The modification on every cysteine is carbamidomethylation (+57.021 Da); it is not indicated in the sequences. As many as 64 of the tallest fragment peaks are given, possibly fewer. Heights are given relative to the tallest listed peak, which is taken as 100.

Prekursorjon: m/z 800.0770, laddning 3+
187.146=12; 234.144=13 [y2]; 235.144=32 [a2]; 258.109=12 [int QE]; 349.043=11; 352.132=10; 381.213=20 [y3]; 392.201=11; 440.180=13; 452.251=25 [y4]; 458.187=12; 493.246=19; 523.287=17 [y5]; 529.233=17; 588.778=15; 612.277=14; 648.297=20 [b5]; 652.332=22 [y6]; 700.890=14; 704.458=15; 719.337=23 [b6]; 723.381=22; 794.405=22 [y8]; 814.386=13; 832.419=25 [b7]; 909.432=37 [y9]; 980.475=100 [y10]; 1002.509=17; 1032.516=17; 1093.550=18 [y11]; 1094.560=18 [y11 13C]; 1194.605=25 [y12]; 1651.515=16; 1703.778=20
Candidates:
1) YVQEQALSTIATIADAAEAAFSK (prob. 0.99)
Modified residues: none
Matched intensity: 61%
Backbone bonds with an ion: 13 of 22
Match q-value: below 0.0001
Source protein: Importin N-terminal domain-containing protein (FUG_LOCUS562625, A0A2H3GSJ2)
Protein positions: 509-531
Measured neutral mass: 2397.209 Da
Order not fixed by the main ion series: Y1-Q5, S8-A11, S22-K23

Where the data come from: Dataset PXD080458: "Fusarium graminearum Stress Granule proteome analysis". Biological source: Fusarium graminearum. The protein sample was treated with trypsin for digestion. Acquisition was done on Q Exactive.